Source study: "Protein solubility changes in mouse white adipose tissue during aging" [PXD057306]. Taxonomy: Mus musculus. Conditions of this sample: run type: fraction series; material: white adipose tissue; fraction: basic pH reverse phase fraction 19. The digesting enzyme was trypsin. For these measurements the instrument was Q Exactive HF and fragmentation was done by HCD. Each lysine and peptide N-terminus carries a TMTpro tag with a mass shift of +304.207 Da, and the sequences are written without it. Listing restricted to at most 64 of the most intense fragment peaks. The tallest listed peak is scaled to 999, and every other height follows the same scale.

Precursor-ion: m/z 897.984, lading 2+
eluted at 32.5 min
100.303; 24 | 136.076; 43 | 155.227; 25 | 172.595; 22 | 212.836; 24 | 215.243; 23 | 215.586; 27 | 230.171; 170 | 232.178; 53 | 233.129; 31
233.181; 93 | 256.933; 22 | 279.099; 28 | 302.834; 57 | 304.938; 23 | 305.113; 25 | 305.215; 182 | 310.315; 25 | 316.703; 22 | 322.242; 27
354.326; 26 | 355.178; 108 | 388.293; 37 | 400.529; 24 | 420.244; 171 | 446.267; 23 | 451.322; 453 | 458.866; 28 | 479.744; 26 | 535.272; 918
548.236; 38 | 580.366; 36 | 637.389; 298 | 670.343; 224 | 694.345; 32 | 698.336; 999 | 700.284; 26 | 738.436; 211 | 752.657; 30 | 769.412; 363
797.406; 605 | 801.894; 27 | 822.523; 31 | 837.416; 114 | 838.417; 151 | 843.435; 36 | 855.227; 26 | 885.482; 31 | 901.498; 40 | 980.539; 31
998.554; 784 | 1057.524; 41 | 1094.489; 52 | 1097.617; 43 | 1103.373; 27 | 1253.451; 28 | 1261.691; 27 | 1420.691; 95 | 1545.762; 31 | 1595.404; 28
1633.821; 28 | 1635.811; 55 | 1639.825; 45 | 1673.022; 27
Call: DDYVPYTGEK (prob. 99%)
Molecular formula: C69[13C]14H125N13[15N]4O26
Matched intensity: 74%
Cleavages seen: 9 of 9
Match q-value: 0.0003
Observed mass: 1793.953 Da
Order not shown by the fragments: none
Identified fragments:
100.303; 24 [none] | 136.076; 43 [immonium Y] | 155.227; 25 [none] | 172.595; 22 [none] | 212.836; 24 [none] | 215.243; 23 [none] | 215.586; 27 [none] | 230.171; 170 [none] | 232.178; 53 [none] | 233.129; 31 [none]
233.181; 93 [none] | 256.933; 22 [none] | 279.099; 28 [internal DY] | 302.834; 57 [none] | 304.938; 23 [none] | 305.113; 25 [none] | 305.215; 182 [cleaved tag] | 310.315; 25 [none] | 316.703; 22 [none] | 322.242; 27 [none]
354.326; 26 [none] | 355.178; 108 [none] | 388.293; 37 [none] | 400.529; 24 [none] | 420.244; 171 [b1+] | 446.267; 23 [none] | 451.322; 453 [y1+] | 458.866; 28 [none] | 479.744; 26 [none] | 535.272; 918 [b2+]
548.236; 38 [internal PYTGE] | 580.366; 36 [y2+] | 637.389; 298 [y3+] | 670.343; 224 [a3+] | 694.345; 32 [none] | 698.336; 999 [b3+] | 700.284; 26 [none] | 738.436; 211 [y4+] | 752.657; 30 [none] | 769.412; 363 [a4+]
797.406; 605 [b4+] | 801.894; 27 [none] | 822.523; 31 [none] | 837.416; 114 [none] | 838.417; 151 [none] | 843.435; 36 [none] | 855.227; 26 [none] | 885.482; 31 [none] | 901.498; 40 [y5+] | 980.539; 31 [y6-H2O+]
998.554; 784 [y6+] | 1057.524; 41 [b6+] | 1094.489; 52 [none] | 1097.617; 43 [y7+] | 1103.373; 27 [none] | 1253.451; 28 [none] | 1261.691; 27 [none] | 1420.691; 95 [none] | 1545.762; 31 [none] | 1595.404; 28 [none]
1633.821; 28 [none] | 1635.811; 55 [none] | 1639.825; 45 [none] | 1673.022; 27 [none]